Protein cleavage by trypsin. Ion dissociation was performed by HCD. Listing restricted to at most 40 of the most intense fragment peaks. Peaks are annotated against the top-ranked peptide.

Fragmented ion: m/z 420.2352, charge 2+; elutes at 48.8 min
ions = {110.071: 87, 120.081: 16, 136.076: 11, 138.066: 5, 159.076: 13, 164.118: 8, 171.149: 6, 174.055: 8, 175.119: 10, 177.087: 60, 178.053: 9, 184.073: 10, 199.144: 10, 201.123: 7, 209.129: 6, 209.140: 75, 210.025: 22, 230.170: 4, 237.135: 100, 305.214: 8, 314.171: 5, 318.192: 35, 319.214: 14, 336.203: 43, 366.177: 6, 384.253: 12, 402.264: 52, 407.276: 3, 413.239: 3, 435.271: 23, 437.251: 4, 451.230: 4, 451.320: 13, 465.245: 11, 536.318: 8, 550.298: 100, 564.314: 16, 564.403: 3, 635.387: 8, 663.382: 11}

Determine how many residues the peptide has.
8 residues in total.

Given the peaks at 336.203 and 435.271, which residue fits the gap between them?
A residue mass of 99.068, that of valine (V), matches the observed gap of 99.068.

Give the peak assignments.
237.135 is b2, 550.298 is b5, 110.071 is immonium H, 209.140 is a2, 177.087 is y2, 336.203 is b3, 318.192 is b3-H2O, 435.271 is b4, 159.076 is y2-H2O, 663.382 is b6, 199.144 is internal-VV, 635.387 is a6, 201.123 is internal-LS, 171.149 is internal-VV-CO, 314.171 is internal-VVD, 413.239 is internal-VVVD, 407.276 is a4

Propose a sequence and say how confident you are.
HVVVDLSA (0.95)

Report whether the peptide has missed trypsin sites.
Zero missed sites.